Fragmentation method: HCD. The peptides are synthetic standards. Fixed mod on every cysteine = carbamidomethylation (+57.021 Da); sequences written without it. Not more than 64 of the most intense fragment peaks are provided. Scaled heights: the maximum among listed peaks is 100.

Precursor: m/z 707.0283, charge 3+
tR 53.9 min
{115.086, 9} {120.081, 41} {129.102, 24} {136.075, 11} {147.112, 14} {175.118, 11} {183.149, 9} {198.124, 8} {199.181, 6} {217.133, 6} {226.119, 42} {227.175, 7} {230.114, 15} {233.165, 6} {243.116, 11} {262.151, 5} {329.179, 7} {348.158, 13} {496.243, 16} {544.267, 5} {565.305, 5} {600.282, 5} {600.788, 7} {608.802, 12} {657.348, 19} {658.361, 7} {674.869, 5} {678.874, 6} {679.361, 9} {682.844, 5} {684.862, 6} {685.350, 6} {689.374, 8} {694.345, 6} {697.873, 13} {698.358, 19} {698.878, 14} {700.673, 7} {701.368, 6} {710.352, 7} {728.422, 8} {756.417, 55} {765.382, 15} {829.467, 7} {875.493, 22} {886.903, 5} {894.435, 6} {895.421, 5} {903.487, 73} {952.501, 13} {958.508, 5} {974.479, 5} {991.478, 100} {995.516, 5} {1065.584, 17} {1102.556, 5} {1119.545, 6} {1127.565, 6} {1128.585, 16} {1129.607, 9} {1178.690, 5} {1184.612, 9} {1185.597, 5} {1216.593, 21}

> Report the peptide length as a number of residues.
Residues: 16.

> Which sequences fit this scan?
RQCVLVFPQPEAFWWR
Match confidence: very strong, 99%

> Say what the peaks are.
175.118 -> y1, 694.345 -> y4, 765.382 -> y5, 894.435 -> y6, 991.478 -> y7, 496.243 -> y7++, 1119.545 -> y8, 1216.593 -> y9, 608.802 -> y9++, 544.267 -> b4, 657.348 -> b5, 329.179 -> b5++, 756.417 -> b6, 903.487 -> b7, 1128.585 -> b9, 600.282 -> y9-NH3++, 728.422 -> a6, 875.493 -> a7, 198.124 -> int. PQ-CO, 226.119 -> int. PQ, 120.081 -> F immonium, 600.788 -> y9-NH3++ isotope

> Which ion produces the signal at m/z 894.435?
m/z: 894.435 | Ion: y6 | Description: the last 6 residues (EAFWWR), charge 1+

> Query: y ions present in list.
y1, y4, y5, y6, y7, y8 and y9.